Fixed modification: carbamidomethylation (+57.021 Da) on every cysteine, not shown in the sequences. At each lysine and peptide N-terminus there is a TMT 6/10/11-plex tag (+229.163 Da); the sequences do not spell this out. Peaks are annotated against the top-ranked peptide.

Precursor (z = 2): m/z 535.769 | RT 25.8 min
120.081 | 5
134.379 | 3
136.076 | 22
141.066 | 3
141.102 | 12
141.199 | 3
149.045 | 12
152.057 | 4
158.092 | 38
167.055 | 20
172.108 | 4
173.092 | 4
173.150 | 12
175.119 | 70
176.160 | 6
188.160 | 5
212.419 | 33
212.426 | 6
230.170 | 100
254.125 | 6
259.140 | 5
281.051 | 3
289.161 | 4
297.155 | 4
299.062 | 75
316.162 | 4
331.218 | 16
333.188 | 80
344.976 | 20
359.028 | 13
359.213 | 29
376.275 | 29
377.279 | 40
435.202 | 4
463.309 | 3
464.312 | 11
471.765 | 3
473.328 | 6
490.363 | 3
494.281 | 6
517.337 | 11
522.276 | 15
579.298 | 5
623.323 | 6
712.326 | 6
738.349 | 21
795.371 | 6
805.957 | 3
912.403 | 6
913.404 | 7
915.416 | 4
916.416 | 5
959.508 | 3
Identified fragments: [(175.119, "y1 +R"), (333.188, "y3 +GT"), (712.326, "y6 +YTD"), (359.213, "b1 +E"), (522.276, "b2 +Y"), (623.323, "b3 +T"), (738.349, "b4 +D"), (795.371, "b5 +G"), (158.092, "y1-NH3"), (259.140, "y2-NH3"), (316.162, "y3-NH3"), (331.218, "a1"), (494.281, "a2"), (136.076, "Y immonium"), (230.170, "tag ion")]
Match: EYTDGTR
Confidence: 0.98
PTMs: only the fixed ones; Molecular formula: C42[13C]4H72N11[15N]O17; Theoretical neutral mass: 1069.5243 Da; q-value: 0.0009; Taxon: Mus musculus; Order not shown by the fragments: none

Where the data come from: The biological material was derived from Mus musculus. Enzymatic digestion was performed using trypsin. The instrument used was Q Exactive HF.